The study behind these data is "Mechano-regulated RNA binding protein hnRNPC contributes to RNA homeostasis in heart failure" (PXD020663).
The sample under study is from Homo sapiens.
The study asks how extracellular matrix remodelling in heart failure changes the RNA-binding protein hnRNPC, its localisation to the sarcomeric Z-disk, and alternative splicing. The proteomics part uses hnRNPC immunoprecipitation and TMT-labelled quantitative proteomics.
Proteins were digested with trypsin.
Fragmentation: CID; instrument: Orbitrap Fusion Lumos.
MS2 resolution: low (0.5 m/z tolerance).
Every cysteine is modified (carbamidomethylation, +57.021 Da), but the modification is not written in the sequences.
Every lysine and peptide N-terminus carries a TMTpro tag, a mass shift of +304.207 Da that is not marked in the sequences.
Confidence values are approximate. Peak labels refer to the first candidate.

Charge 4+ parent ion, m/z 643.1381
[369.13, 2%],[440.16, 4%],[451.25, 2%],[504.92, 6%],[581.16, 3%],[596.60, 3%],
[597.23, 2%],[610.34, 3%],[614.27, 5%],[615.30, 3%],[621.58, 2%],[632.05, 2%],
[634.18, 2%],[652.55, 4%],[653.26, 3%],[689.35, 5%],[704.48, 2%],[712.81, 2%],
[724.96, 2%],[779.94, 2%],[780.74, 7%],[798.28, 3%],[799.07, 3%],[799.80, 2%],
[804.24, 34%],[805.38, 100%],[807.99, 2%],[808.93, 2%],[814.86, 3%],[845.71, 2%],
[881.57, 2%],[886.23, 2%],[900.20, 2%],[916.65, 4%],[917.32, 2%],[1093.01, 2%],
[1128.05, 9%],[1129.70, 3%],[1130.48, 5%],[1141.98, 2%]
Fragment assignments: 451.25 (y1) | 504.92 (b4++) | 614.27 (y2) | 615.30 (y2 iso1) | 689.35 (y6++) | 724.96 (y7++)
ID: KAAEIASEKDYK, probability 99%
Mods: only the fixed ones
Chemical formula: C91[13C]28H197N19[15N]8O33
Theoretical neutral mass: 2568.5269 Da
Matched intensity: 9%
Bonds covered: 5 of 11
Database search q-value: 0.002
Taxon: Homo sapiens
Precursor neutral mass: 2568.523 Da